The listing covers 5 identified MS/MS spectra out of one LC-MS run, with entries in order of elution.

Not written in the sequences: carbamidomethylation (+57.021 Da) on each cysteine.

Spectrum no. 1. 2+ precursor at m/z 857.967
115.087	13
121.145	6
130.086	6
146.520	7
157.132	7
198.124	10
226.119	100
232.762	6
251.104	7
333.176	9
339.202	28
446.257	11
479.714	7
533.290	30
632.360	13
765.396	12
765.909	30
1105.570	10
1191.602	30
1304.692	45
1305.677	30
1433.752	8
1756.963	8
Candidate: IAPQLSTEELVSLGEK at M+1 - high
Bonds covered: 7 of 15 | Stretches of unproven order: I1-A2, P3-Q4, S6-L10, G14-K16
Annotation: y1-NH3 (130.086); a2 (157.132); y3 (333.176); int PQL (339.202); y4 (446.257); y5 (533.290); y6 (632.360); y14 2+ (765.396); y11 (1191.602); y12 (1304.692)

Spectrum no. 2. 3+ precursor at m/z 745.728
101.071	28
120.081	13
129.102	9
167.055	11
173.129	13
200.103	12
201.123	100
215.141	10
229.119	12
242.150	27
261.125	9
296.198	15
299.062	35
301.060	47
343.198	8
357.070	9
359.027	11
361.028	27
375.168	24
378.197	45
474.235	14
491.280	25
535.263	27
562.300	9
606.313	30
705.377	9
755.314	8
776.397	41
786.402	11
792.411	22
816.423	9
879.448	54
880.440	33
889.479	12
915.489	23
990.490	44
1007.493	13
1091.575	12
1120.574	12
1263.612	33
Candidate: VTLQPYNVAQLQSSVDLSGSK at M+1 - high
Bonds covered: 11 of 20 | Stretches of unproven order: V1-T2, L3-N7, A9-Q10, S18-K21
Annotation: imm(Q) (101.071); y1-H2O (129.102); a2 (173.129); int AQ (200.103); b2 (201.123); int TL (215.141); int DL (229.119); int LQ (242.150); int PY (261.125); b3-H2O (296.198); int TLQ (343.198); int PYN (375.168); y4 (378.197); int PYNV (474.235); y5 (491.280); y6 (606.313); y7 (705.377); y8 (792.411); b7 (816.423); y9 (879.448); b8 (915.489); y10 (1007.493); y11 (1120.574)

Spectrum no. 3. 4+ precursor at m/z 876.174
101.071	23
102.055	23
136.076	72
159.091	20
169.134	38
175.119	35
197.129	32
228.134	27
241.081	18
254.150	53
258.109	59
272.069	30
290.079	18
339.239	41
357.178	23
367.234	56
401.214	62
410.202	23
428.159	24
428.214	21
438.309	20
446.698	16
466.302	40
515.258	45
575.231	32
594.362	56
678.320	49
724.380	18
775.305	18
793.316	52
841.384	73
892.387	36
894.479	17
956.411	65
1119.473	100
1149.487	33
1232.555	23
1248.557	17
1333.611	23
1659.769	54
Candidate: ECVGFEAVQEVPVGLVQPASATLYDYYNPER at M+1 - high
Bonds covered: 15 of 30 | Stretches of unproven order: E1-C2, V3-A7, Q9-E10, P12-Q17, P18-A21, P29-E30
Annotation: imm(Q) (101.071); a1 (102.055); imm(Y) (136.076); int VP-CO (169.134); y1 (175.119); int VP (197.129); int VQ (228.134); int PVG (254.150); int QE (258.109); b2-H2O (272.069); b2 (290.079); int VQE (357.178); int PVGL (367.234); y3 (401.214); b4-H2O (428.159); int EAVQ (428.214); int PVGLV (466.302); y4 (515.258); b5-H2O (575.231); int PVGLVQ (594.362); y5 (678.320); b7-H2O (775.305); b7 (793.316); y6 (841.384); b8 (892.387); y7 (956.411); y8 (1119.473); b10 (1149.487); y9 (1232.555); b11 (1248.557); y10 (1333.611); y14 (1659.769)

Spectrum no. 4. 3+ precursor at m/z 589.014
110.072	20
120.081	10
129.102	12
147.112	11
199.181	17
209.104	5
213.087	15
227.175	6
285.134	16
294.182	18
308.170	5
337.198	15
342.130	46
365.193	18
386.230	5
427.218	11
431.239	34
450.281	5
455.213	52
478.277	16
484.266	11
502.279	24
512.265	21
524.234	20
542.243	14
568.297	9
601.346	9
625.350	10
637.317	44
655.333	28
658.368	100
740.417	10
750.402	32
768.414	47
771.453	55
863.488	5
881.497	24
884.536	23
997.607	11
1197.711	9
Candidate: IPDEISILLLGVAHFK - high
Bonds covered: 12 of 15 | Stretches of unproven order: I1-E4
Annotation: imm(H) (110.072); imm(F) (120.081); y1-H2O (129.102); y1 (147.112); int IL-CO (199.181); int AH (209.104); int PD (213.087); int IL (227.175); int HF (285.134); y2 (294.182); int VAH (308.170); int PDE (342.130); int GVAH (365.193); y7 2+ (386.230); a4 (427.218); y3 (431.239); b4 (455.213); y4-H2O (484.266); y4 (502.279); int PDEIS (542.243); b5 (568.297); y5 (601.346); b6-H2O (637.317); b6 (655.333); y6 (658.368); a7 (740.417); b7-H2O (750.402); b7 (768.414); y7 (771.453); b8-H2O (863.488); b8 (881.497); y8 (884.536); y9 (997.607)

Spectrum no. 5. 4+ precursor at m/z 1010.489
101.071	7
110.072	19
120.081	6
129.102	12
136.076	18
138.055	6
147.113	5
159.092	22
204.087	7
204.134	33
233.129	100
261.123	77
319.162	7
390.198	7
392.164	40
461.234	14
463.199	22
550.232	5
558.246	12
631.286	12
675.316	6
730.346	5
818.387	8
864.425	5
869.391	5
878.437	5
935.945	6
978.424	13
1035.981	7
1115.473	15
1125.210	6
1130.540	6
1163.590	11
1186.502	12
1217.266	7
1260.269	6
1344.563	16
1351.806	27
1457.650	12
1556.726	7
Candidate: PYMASVQLNGAHLCGGVLVAEQWVLSAAHCLEDAADGK at M+1 - high
Bonds covered: 19 of 37 | Stretches of unproven order: P1-Y2, Q7-V19, A20-E21, Q22-W23, S26-A27, L31-D33
Annotation: imm(Q) (101.071); imm(H) (110.072); y1-H2O (129.102); imm(Y) (136.076); y1 (147.113); imm(W) (159.092); y2 (204.134); a2 (233.129); b2 (261.123); y3 (319.162); y4 (390.198); b3 (392.164); y5 (461.234); b4 (463.199); b5 (550.232); y10 2+ (558.246); b6-H2O (631.286); y8 (818.387); y17 2+ (935.945); y9 (978.424); y19 2+ (1035.981); y10 (1115.473); y32 3+ (1130.540); y33 3+ (1163.590); y11 (1186.502); y13 (1344.563); y14 (1457.650); y15 (1556.726)

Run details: The sample comes from Homo sapiens. Label-free quantitative proteomics of cerebrospinal fluid from patients with neuronopathic (type 3) Gaucher disease compared with age-matched controls, to find markers of brain pathology. Each subject's CSF was injected in technical triplicate. Conditions of this sample: material: cerebrospinal fluid; method: label-free nanoLC-MS/MS, Q Exactive DDA Top12. Method used for fragmentation: HCD.